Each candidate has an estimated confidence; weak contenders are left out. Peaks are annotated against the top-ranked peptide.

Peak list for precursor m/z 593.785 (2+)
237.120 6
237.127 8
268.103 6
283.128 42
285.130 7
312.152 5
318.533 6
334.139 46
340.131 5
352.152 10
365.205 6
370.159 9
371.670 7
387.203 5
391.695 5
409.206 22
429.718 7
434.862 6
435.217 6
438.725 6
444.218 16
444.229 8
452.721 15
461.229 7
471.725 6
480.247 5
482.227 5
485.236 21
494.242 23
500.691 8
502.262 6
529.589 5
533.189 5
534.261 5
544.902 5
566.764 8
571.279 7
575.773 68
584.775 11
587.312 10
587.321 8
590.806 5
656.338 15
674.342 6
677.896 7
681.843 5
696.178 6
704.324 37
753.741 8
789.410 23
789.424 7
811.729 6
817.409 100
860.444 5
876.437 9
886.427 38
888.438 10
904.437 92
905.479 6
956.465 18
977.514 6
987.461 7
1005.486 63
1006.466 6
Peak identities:
283.128  y2 +TY
370.159  y3 +S
956.465  y8
704.324  b6
817.409  b7 +L
409.206  b7++
904.437  b8 +S
452.721  b8++
1005.486  b9 +T
352.152  y3-H2O
534.261  y9-H2O++
886.427  b8-H2O
444.218  b8-NH3++
987.461  b9-H2O
494.242  b9-H2O++
789.410  a7
876.437  a8
584.775  precursor-H2O++
Call: TETRESLSTY (0.99)
Modifications: none
Elemental formula: C49H79N13O21
Monoisotopic mass: 1185.5513 Da
Matched intensity: 56%
From protein: Titin (Ttn, A2ASS6)
Protein positions: 34308-34317
Organism: Mus musculus
Observed mass: 1185.555 Da
Residues whose order the peaks leave open: T1-E2, T3-S6

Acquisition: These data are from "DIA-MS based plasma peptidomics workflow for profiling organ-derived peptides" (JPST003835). The material is from Mus musculus. Sample conditions: material: muscle; extract: endogenous peptide extract. Take into account that no protease digestion was applied to these peptides. Note that the instrument was timsTOF HT.